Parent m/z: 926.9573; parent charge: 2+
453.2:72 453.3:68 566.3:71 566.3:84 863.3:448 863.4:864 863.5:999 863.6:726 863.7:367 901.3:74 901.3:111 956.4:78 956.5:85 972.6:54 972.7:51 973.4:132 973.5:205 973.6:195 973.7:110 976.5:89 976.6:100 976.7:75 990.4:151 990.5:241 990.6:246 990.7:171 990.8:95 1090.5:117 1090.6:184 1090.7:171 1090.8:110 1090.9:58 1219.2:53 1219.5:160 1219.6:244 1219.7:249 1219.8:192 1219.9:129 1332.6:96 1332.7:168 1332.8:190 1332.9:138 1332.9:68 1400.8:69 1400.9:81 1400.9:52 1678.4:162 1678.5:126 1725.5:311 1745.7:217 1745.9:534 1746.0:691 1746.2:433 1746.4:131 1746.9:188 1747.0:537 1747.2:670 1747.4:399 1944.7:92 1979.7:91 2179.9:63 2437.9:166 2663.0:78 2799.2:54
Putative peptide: ATANYIENIPEALYDR
How sure: 90%
Formula: C82H125N21O28
Calculated mass: 1851.9003 Da
Backbone bonds with an ion: 7 of 15
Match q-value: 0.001
From protein: Lon protease (lon, Q6MTF4)
Peak annotations:
mz,ion
453.2,y3
566.3,y4
863.5,y7
972.6,b9-H2O
973.5,b9-NH3
976.6,y8
990.6,b9
1090.6,y9
1219.7,y10
1332.8,y11
1400.9,b13

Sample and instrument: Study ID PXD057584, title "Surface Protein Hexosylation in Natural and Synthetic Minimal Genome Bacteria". Organisms in this study: Mycoplasmoides genitalium G37 and Mycoplasma mycoides subsp. capri str. GM12. Conditions of this sample: strain: JCVI-Syn3A; material: membrane-enriched cell fraction; genotype: synthetic minimal genome; medium: SP4 medium with 3 mg/mL maltose; time: stationary phase; extract: trypsin/Lys-C digest, C18 cleanup. Digestion protease: trypsin. The instrument used was LTQ Orbitrap Velos Pro. Fragment m/z values are accurate only to about 0.5.